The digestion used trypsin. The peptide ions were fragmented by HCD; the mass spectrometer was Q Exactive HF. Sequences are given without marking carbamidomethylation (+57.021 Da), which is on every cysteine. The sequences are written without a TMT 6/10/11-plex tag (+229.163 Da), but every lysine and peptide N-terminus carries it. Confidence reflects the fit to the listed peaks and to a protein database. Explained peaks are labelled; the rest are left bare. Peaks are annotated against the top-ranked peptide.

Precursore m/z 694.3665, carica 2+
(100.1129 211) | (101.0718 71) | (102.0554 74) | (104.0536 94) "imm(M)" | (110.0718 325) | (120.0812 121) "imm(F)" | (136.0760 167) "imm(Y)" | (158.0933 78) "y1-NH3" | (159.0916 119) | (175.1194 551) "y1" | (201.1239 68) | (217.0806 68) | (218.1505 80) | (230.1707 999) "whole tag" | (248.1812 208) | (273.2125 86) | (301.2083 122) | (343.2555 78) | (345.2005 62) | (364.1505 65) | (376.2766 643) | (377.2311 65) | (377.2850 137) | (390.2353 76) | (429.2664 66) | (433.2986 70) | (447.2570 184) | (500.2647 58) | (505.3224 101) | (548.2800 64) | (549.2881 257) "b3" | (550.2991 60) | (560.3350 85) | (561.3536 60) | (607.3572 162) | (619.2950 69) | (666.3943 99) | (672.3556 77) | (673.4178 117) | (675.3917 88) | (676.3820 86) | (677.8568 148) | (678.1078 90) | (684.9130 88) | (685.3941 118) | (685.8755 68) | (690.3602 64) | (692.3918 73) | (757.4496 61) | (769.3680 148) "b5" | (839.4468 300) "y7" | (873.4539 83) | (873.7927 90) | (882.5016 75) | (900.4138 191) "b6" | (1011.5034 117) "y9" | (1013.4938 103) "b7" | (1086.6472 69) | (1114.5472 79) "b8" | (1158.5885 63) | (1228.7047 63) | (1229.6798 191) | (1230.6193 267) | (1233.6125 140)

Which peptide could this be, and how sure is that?
FGDGYMITVR, 99%

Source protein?
ATP-binding cassette sub-family A member 2 (Abca2, Q9ESR9), residues 2277 to 2286.

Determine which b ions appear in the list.
b3, b5, b6, b7 and b8.

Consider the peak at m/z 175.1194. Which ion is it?
The peak at m/z 175.1194 comes from y1, that is, the last residue (R), charge 1+.